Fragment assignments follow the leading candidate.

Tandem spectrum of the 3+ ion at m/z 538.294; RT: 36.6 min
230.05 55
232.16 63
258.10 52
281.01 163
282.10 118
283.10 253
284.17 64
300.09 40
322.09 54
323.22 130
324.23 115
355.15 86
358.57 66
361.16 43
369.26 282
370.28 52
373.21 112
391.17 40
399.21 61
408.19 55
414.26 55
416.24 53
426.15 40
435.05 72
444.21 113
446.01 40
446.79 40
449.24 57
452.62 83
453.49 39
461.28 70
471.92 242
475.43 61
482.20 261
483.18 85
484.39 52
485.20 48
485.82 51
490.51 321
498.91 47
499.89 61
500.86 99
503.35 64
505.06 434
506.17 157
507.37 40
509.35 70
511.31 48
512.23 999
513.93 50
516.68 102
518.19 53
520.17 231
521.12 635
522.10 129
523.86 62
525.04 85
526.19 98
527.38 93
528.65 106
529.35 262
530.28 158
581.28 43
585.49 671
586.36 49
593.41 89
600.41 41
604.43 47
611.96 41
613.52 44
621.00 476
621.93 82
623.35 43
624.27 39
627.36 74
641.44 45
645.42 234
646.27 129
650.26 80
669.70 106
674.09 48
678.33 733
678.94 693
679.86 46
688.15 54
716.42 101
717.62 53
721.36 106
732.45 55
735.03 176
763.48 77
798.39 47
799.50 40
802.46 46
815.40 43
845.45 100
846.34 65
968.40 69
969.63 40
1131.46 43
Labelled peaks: 232.16 [y2 +GR], 369.26 [y3 +H], 482.20 [y4 +L], 645.42 [y5 +Y], 323.22 [y5^2], 716.42 [y6 +A], 815.40 [y7 +V], 585.49 [y10^2 +PEK], 621.00 [y11^2 +A], 678.33 [y12^2 +D], 735.03 [y13^2 +I], 490.51 [y13^3], 763.48 [y14^2 +G], 258.10 [b3 +SGI], 373.21 [b4 +D], 444.21 [b5 +A], 798.39 [b8 +PEK], 968.40 [b10 +VA], 1131.46 [b11 +Y], 355.15 [b4-H2O], 370.28 [y3 M+1], 483.18 [y4 M+1], 646.27 [y5 M+1], 717.62 [y6 M+1]
Suggested sequence: SGIDAPEKVAYLHGR
How sure: near certain
Chemical formula: C71H113N21O22; Monoisotopic mass: 1611.8369 Da; Explained intensity: 35%; Stretches of unproven order: P6-K8, G14-R15

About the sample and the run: Sample details: organism: Azotobacter chroococcum; strain: NCIMB 8003; material: cells. Digestion: trypsin. How were the spectra acquired? On Orbitrap Fusion, using CID. MS2 resolution: low (0.5 m/z tolerance).